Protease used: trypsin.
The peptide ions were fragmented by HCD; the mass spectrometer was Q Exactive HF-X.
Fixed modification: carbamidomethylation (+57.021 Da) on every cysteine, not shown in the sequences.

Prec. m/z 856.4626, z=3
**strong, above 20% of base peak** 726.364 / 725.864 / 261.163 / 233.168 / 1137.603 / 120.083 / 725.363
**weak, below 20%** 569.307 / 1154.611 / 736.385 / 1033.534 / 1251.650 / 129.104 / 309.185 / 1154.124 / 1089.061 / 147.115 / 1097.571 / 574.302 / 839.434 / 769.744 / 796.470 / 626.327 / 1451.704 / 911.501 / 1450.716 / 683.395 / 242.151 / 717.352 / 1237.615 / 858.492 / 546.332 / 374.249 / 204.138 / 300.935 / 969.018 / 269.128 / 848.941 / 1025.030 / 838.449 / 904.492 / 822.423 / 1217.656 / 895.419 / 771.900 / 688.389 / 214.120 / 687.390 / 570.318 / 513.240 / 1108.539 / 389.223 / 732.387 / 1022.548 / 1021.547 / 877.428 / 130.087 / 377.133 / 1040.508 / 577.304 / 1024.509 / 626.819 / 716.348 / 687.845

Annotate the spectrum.
147.115: y1, 546.332: y5, 683.395: y6, 796.470: y7, 911.501: y8, 1137.603: y10, 569.307: y10²⁺, 1251.650: y11, 626.327: y11²⁺, 904.492: y16²⁺, 969.018: y17²⁺, 1033.534: y18²⁺, 1097.571: y19²⁺, 1154.124: y20²⁺, 769.744: y20³⁺, 261.163: b2, 374.249: b3, 1217.656: b10, 129.104: y1-H2O, 130.087: y1-NH3, 1022.548: y9-H2O, 1025.030: y18-NH3²⁺, 1089.061: y19-NH3²⁺, 233.168: a2, 214.120: internal VN, 242.151: internal IQ, 389.223: internal FIQ, 120.083: imm(F)

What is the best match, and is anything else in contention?
IFIQEESEKLVNPEDIHSQAIK (confidence 0.99)